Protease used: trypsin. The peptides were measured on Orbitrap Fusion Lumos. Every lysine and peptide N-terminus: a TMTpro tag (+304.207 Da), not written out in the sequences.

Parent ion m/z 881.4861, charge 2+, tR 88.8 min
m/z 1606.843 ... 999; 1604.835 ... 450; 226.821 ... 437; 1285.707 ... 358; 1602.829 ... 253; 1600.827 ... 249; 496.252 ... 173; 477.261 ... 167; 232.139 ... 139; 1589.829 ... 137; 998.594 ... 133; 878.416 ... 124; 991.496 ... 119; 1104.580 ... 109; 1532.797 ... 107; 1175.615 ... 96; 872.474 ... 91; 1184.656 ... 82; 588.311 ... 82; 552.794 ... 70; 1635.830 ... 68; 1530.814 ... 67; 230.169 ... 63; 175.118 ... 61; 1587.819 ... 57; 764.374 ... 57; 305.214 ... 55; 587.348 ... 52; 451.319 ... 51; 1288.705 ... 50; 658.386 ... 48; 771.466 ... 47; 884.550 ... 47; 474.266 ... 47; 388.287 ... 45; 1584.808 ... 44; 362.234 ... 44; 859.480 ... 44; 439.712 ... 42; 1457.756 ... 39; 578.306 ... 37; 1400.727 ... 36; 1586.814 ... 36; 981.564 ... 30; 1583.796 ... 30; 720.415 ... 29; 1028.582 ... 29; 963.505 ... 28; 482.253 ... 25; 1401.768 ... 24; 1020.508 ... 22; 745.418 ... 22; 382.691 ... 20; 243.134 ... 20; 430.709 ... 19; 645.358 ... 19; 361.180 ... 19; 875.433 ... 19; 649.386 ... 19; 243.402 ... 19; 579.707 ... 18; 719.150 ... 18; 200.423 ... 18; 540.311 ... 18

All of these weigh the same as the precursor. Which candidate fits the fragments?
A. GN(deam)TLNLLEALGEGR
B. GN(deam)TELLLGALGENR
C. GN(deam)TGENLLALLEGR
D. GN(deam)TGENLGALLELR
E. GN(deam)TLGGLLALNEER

GN(deam)TGENLLALLEGR, listed as C.

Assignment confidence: 0.99
Peak annotations: 175.12 y1, 232.14 y2, 361.18 y3, 474.27 y4, 587.35 y5, 658.39 y6, 771.47 y7, 884.55 y8, 998.59 y9, 1184.66 y11, 1285.71 y12, 1400.73 y13, 362.23 b1, 477.26 b2, 578.31 b3, 764.37 b5, 878.42 b6, 991.50 b7, 1104.58 b8, 1175.62 b9, 1288.71 b10, 1401.77 b11, 1530.81 b12, 981.56 y9-NH3, 963.51 a7, 872.47 prec-H2O(2+), 305.21 cleaved tag